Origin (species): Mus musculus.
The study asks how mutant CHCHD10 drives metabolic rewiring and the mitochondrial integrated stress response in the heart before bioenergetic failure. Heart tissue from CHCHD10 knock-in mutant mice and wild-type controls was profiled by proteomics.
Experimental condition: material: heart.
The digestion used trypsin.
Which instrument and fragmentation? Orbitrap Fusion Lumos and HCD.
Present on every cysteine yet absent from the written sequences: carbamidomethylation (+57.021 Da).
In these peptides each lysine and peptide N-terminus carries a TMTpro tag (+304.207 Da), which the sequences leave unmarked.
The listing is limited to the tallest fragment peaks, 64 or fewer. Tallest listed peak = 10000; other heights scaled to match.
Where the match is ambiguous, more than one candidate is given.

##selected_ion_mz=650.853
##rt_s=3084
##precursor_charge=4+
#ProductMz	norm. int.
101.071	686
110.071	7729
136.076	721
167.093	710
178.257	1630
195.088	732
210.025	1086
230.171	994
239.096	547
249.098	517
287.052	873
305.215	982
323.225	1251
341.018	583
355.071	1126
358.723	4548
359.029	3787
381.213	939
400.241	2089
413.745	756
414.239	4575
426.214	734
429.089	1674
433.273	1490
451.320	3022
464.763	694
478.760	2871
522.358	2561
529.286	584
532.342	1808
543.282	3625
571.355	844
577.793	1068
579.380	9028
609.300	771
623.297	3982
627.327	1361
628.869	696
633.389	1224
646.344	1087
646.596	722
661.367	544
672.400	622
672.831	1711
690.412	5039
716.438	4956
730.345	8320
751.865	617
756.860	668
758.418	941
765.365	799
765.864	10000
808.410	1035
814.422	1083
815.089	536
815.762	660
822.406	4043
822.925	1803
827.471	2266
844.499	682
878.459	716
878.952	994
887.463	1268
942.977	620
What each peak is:
m/z 451.320: y1 +K
m/z 522.358: y2 +A
m/z 579.380: y3 +G
m/z 716.438: y4 +H
m/z 358.723: y4 2+
m/z 844.499: y5 +Q
m/z 571.355: y8 2+ +ALL
m/z 628.869: y9 2+ +D
m/z 758.418: y11 2+ +CV
m/z 887.463: y13 2+ +EE
m/z 433.273: b2 +GA
m/z 532.342: b3 +V
m/z 633.389: b4 +T
m/z 690.412: b5 +G
m/z 827.471: b6 +H
m/z 414.239: b6 2+
m/z 478.760: b7 2+ +E
m/z 543.282: b8 2+ +E
m/z 623.297: b9 2+ +C
m/z 672.831: b10 2+ +V
m/z 730.345: b11 2+ +D
m/z 765.864: b12 2+ +A
m/z 822.406: b13 2+ +L
m/z 878.952: b14 2+ +L
m/z 942.977: b15 2+ +Q
m/z 814.422: y12-NH3 2+
m/z 878.459: y13-H2O 2+
m/z 672.400: b5-H2O
m/z 756.860: b12-H2O 2+
m/z 646.344: precursor-H2O 4+
m/z 646.596: precursor-NH3 4+
m/z 167.093: int(GH-CO)
m/z 195.088: int(GH)
m/z 101.071: Imm-Q
m/z 110.071: Imm-H
m/z 305.215: whole tag
Possible sequences:
- GAVTGHEECVDALLQHGAK - 99%
Explained intensity: 76% | Source protein: Serine/threonine-protein phosphatase 6 regulatory ankyrin repeat subunit A (Ankrd28, Q505D1) | Observed mass: 2599.383 Da | Order not shown by the fragments: G1-A2